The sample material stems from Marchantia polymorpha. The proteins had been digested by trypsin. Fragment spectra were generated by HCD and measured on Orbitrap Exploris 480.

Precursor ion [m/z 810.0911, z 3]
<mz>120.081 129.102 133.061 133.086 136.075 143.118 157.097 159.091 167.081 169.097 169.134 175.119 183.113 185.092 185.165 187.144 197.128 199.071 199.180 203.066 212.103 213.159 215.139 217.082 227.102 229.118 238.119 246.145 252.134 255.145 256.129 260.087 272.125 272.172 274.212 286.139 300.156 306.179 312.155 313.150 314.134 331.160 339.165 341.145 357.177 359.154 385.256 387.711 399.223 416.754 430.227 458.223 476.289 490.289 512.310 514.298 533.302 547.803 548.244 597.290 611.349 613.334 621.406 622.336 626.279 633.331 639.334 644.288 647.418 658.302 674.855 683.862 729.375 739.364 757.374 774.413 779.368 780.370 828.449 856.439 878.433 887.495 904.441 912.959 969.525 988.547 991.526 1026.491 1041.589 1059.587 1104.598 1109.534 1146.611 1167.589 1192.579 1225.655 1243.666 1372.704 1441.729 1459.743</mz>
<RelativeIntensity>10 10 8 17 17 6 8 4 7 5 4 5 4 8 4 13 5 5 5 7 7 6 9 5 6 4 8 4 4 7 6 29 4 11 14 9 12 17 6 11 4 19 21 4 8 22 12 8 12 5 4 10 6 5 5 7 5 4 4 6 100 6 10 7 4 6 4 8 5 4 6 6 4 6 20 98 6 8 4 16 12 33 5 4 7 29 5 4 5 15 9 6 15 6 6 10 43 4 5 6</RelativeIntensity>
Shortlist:
1. SDGVVGELVLSEPSATIYPELPR, near certain, 99%
Mods: none | Formula: C108H174N26O37 | Mass error: -0.8 ppm | Bond coverage: 20 of 22 | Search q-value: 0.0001 | Measured neutral mass: 2427.251 Da
What each peak is: 129.102 internal GV-CO, 136.075 immonium Y, 157.097 internal GV, 167.081 internal PS-H2O, 175.119 y1, 185.092 internal PS, 185.165 internal LV-CO, 187.144 internal TI-CO, 197.128 internal TI-H2O, 199.071 internal SE-H2O, 203.066 b2, 213.159 internal LV, 215.139 internal TI, 217.082 internal SE, 227.102 internal EP, 238.119 internal PSA-H2O, 255.145 y2-NH3, 256.129 internal PSA, 260.087 b3, 272.125 internal DGV, 272.172 y2, 286.139 internal VGE, 300.156 internal GEL, 306.179 y5^2+, 314.134 internal SEP, 331.160 a4, 341.145 b4-H2O, 357.177 internal PSAT, 359.154 b4, 385.256 y3, 387.711 y6^2+, 399.223 internal VGEL, 430.227 a5, 458.223 b5, 514.298 y4, 611.349 y5, 613.334 y11-H2O^2+, 622.336 y11^2+, 626.279 b7-H2O, 644.288 b7, 729.375 a8, 739.364 b8-H2O, 757.374 b8, 774.413 y6, 828.449 a9, 856.439 b9, 887.495 y7, 969.525 b10, 988.547 y8, 1059.587 y9, 1104.598 y21-H2O^2+, 1146.611 y10, 1167.589 b12-H2O, 1225.655 y11-H2O, 1243.666 y11, 1372.704 y12, 1441.729 y13-H2O, 1459.743 y13